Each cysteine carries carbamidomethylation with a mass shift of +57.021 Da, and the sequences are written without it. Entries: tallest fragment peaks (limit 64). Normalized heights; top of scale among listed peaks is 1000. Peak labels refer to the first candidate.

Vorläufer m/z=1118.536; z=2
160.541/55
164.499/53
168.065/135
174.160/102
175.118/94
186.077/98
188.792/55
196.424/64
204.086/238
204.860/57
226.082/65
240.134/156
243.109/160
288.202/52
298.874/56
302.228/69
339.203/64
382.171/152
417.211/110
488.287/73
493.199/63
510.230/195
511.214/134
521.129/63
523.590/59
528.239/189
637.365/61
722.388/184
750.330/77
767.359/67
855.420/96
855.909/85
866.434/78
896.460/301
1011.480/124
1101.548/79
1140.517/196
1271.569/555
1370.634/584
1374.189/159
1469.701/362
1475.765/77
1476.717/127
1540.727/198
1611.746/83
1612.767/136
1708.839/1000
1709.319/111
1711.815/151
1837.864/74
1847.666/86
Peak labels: [(175.12, "y1+"), (288.20, "y2+"), (488.29, "y4+"), (722.39, "y6+"), (896.46, "y8+"), (1011.48, "y9+"), (1140.52, "y10+"), (1271.57, "y11+"), (1370.63, "y12+"), (1469.70, "y13+"), (1540.73, "y14+"), (1708.84, "y16+"), (528.24, "b5+"), (767.36, "b8+"), (866.43, "b9+"), (1611.75, "b16+"), (382.17, "b4-H2O+"), (510.23, "b5-H2O+"), (511.21, "b5-NH3+"), (750.33, "b8-NH3+"), (240.13, "PAA internal"), (243.11, "NQ internal"), (339.20, "PAAV internal")]
Proposed sequence: EGVNQPAAVVMEDSSPHEALR
Confidence in the match: very strong, 99%
Theoretical neutral mass: 2235.0590 Da | Explained intensity: 66% | Bonds covered: 13 of 20 | Protein's organism: Homo sapiens | Precursor neutral mass: 2235.057 Da | Residues whose order the peaks leave open: E1-Q5, P6-A7, E18-A19

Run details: In terms of species, the sample is from Homo sapiens. Sample conditions: strain: Saos-2; material: cells; extract: co-immunoprecipitate. Peptides were produced with trypsin as the protease. MS/MS on Q Exactive HF, fragmentation by HCD.